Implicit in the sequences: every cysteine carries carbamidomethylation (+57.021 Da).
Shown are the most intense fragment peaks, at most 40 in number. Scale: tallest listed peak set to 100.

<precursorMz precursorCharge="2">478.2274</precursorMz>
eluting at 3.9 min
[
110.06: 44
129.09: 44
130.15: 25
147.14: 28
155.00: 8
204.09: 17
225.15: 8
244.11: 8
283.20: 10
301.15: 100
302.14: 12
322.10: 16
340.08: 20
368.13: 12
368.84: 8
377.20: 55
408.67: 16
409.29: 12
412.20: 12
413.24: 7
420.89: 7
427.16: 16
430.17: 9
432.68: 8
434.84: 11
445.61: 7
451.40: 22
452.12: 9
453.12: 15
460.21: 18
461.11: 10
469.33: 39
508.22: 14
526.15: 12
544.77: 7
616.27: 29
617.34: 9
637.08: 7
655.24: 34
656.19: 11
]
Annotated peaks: 110.06 (immonium H); 129.09 (y1-H2O); 147.14 (y1); 204.09 (y2); 283.20 (y3-H2O); 301.15 (y3); 322.10 (b3-H2O); 340.08 (b3); 377.20 (y7 2+); 412.20 (y4-H2O); 427.16 (b4); 430.17 (y4); 434.84 (y8 2+); 469.33 (precursor-H2O 2+); 508.22 (b5-H2O); 526.15 (b5); 616.27 (y6); 617.34 (y6 M+1); 637.08 (b6-H2O); 655.24 (b6); 656.19 (b6 M+1)
Top hit: SDHSVEPGK (0.99)
PTMs: none | Matched intensity: 71% | Bonds covered: 8 of 8 | Protein: Titin (TTN, Q8WZ42) | Location: 6920-6928 | Organism: Homo sapiens | Neutral mass: 954.440 Da | Peptide ends: one end was not made by the enzyme | Residues whose order the peaks leave open: none

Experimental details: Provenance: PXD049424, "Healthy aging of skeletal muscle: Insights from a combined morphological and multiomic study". Sample organism: Homo sapiens. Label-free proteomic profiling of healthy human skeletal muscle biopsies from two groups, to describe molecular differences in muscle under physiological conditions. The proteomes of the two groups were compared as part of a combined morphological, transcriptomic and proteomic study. Protease for the digest: trypsin. Acquired on Orbitrap Fusion Lumos with HCD. MS2 resolution: low (0.5 m/z tolerance).